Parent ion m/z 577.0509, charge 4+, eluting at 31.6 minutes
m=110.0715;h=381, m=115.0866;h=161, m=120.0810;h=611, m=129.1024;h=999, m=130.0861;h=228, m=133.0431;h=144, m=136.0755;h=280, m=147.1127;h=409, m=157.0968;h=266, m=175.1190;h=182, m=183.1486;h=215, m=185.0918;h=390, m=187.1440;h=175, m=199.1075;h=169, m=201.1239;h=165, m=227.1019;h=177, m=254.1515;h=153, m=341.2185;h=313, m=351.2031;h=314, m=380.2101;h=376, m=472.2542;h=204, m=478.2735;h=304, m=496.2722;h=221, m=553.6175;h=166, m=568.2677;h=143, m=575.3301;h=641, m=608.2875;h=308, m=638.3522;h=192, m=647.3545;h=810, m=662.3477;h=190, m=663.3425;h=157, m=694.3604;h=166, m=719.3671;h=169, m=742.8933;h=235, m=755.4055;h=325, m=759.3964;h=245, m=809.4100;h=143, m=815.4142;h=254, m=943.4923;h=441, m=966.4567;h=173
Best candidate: MKPSPLTPC[+57.0215]PPGVPSPSPPPHK (strong, 90%)
Modified residues: carbamidomethylation on C9; Chemical formula: C104H165N27O28S2; Precursor error: -0.6 ppm; Backbone bonds with an ion: 7 of 21; Order not fixed by the main ion series: M1-T7, P8-C9, P10-V13, P14-S15, P16-S17, P19-H21
Fragment assignments:
  147.11 y1+
  478.27 y4+
  575.33 y5+
  380.21 y7++
  943.49 y9+
  472.25 y9++
  647.35 y13++
  755.41 b7+
  129.10 y1-H2O+
  130.09 y1-NH3+
  638.35 y13-H2O++
  254.15 internal-PGV
  351.20 internal-PPGV
  496.27 internal-PSPLT
  608.29 internal-PC[+57.0215]PPGV
  110.07 imm H
  133.04 imm C(cam)

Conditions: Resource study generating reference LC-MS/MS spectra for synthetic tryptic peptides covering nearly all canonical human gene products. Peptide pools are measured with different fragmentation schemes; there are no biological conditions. Experimental condition: run type: standard. Fragmentation mode: HCD. Sample: chemically synthesised peptides.